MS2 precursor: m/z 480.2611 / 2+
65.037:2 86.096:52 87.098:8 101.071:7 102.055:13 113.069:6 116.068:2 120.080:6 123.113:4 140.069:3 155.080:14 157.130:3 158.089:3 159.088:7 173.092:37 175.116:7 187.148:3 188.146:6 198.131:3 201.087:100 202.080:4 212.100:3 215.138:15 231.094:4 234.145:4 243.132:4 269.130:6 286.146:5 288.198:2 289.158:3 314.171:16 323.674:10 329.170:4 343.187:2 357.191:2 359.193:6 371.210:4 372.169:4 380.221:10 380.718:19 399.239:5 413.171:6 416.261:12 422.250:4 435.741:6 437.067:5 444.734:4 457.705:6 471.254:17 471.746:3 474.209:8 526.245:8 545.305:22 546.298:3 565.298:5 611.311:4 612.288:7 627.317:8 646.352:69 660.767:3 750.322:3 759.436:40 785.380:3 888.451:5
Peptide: AEITEQLR (prob. 99%)
Elemental formula: C40H70N12O15 | Cleavages seen: 5 of 7 | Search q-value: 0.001 | Protein: A-type ATP synthase subunit A (atpA, I3R1D1) | Species: Haloferax mediterranei | Precursor neutral mass: 958.508 Da
Identified fragments: y1 at 175.116 | y3 at 416.261 | y4 at 545.305 | y5 at 646.352 | y6 at 759.436 | y6 2+ at 380.221 | b2 at 201.087 | b3 at 314.171 | y3-NH3 at 399.239 | y7-H2O 2+ at 435.741 | b5-H2O at 526.245 | a2 at 173.092 | parent-H2O 2+ at 471.254 | parent-NH3 2+ at 471.746 | internal IT at 215.138 | internal EI at 243.132 | Imm-L/I at 86.096 | Imm-Q at 101.071 | Imm-E at 102.055 | Imm-L/I 13C at 87.098

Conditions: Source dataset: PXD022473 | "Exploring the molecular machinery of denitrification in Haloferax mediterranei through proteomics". Sampled organism(s): Haloferax mediterranei ATCC 33500. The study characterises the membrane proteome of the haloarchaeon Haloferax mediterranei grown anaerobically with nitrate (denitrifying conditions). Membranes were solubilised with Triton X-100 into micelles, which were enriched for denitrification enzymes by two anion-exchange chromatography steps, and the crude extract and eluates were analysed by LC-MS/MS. Sample details: strain: R-4 (ATCC 33500); material: membrane fraction (detergent micelles); genotype: wild type; treatment: anaerobic with 50 mM nitrate (denitrifying); time: 6 days anaerobic incubation; medium: 20% salt water with 0.5% yeast extract; extract: Triton X-100 solubilised membrane proteins; method: reversed-phase peptide LC, positive ESI QTOF, Auto MS/MS. Digest: trypsin. Fragmentation type: CID.